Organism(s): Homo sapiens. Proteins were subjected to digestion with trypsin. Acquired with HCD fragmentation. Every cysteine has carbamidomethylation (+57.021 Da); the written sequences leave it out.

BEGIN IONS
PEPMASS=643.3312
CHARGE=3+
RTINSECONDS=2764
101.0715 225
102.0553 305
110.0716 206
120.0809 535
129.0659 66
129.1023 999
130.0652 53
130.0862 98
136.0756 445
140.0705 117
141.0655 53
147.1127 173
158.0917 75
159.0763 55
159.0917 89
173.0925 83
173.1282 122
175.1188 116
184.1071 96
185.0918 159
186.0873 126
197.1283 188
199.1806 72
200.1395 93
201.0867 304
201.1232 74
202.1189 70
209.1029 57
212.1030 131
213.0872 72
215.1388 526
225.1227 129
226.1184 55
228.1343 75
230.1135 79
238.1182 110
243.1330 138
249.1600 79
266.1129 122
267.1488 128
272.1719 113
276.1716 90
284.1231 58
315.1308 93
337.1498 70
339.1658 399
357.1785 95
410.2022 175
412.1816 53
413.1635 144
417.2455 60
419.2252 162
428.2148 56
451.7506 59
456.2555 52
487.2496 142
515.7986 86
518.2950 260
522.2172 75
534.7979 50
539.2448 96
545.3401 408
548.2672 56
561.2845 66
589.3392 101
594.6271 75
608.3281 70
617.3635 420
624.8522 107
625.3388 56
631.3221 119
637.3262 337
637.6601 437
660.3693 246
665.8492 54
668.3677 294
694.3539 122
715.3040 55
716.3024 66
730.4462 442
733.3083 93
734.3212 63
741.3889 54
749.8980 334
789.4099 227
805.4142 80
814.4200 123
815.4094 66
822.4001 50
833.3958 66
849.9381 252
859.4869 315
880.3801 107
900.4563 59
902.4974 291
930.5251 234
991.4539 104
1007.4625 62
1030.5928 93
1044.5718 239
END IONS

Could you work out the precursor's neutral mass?
The calculation (m/z − 1.00728) × 3 returns 1926.972 Da.

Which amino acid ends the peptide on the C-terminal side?
That is lysine (K).

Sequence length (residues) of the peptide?
Residues: 16.

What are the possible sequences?
QTAEYSAFKLEN[Deamidated]ERLK - 99%

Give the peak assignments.
129.1023: y1-18; 120.0809: Imm-F; 136.0756: Imm-Y; 637.6601: parent-17^3; 545.3401: y4; 637.3262: parent-18^3; 749.8980: y12^2; 102.0553: Imm-E; 668.3677: y11^2; 902.4974: y7; 518.2950: internal FKLE; 849.9381: y14^2; 660.3693: y5; 789.4099: y6; 101.0715: a1; 147.1127: y1; 413.1635: b4-17; 212.1030: b2-18; 814.4200: y13^2; 624.8522: y10^2; 880.3801: b8-18; 130.0862: y1-17; 733.3083: b7-18; 200.1395: y3-17^2; 1030.5928: y8; 515.7986: y8^2; 805.4142: y13-18^2; 230.1135: b2; 213.0872: b2-17; 202.1189: a2; 561.2845: b10-18^2; 900.4563: y15^2; 451.7506: y7^2; 284.1231: b3-17; 741.3889: y12-17^2; 412.1816: b4-18